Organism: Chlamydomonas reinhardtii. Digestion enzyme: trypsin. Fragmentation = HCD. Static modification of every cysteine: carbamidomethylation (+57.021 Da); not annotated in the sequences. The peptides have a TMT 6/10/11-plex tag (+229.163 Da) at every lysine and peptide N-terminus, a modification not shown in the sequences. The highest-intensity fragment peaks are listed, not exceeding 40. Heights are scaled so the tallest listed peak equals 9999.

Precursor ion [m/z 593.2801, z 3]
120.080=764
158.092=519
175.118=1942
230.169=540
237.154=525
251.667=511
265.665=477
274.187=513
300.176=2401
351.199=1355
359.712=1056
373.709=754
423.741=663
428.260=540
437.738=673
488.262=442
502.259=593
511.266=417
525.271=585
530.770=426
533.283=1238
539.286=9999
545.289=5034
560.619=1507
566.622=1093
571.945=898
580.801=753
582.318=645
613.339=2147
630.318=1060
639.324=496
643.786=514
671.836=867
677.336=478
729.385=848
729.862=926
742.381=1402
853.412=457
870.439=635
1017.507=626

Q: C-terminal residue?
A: Residue: arginine (R).

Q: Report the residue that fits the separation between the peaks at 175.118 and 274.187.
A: Between the peaks lies a gap of 99.069, matching valine (V), for which the residue mass is 99.068.

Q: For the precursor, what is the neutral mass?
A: In daltons, 1776.818, from (m/z − 1.00728) × 3.

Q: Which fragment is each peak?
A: 175.118 -> y1; 274.187 -> y2; 677.336 -> y6; 237.154 -> b2++; 265.665 -> b3++; 643.786 -> b9++; 158.092 -> y1-NH3; 428.260 -> y4-CH4SO; 613.339 -> y6-CH4SO; 742.381 -> y7-CH4SO; 870.439 -> y8-CH4SO; 1017.507 -> y9-CH4SO; 300.176 -> b4-H3PO4++; 373.709 -> b5-H3PO4++; 437.738 -> b6-H3PO4++; 502.259 -> b7-H3PO4++; 530.770 -> b8-H3PO4++; 630.318 -> b10-H3PO4++; 560.619 -> p-H3PO4+++; 571.945 -> p-CH4SO+++; 120.080 -> Imm-F; 230.169 -> intact tag

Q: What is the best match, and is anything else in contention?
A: SRGS[Phospho]FQEGQAM[Oxidation]VR
Match confidence: 95%

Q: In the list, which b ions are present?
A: b2, b3 and b9.